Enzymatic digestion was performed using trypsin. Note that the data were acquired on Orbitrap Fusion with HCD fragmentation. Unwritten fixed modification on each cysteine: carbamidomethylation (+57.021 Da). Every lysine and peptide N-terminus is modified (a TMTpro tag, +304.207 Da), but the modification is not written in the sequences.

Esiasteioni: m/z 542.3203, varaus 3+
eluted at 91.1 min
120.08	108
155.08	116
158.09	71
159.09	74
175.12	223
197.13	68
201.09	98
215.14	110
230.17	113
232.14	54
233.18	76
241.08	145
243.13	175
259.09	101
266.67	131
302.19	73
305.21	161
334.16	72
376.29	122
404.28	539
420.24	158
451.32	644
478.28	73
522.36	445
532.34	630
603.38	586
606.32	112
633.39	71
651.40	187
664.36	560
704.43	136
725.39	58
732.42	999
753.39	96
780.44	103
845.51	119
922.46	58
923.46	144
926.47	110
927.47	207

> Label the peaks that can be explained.
451.32 -> y1, 522.36 -> y2, 651.40 -> y3, 780.44 -> y4, 404.28 -> b1, 532.34 -> b2, 603.38 -> b3, 732.42 -> b4, 845.51 -> b5, 633.39 -> y3-H2O, 376.29 -> a1, 704.43 -> a4, 201.09 -> internal AE, 215.14 -> internal EL-CO, 241.08 -> internal EE-H2O, 243.13 -> internal EL, 259.09 -> internal EE, 305.21 -> whole tag

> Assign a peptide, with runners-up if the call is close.
VQAELEEAK [99%]

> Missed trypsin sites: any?
None were missed.

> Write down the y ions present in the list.
y1, y2, y3 and y4.

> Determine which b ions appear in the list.
b1, b2, b3, b4 and b5.

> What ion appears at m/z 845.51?
m/z 845.51, ion b5, the first 5 residues (VQAEL), charge 1+.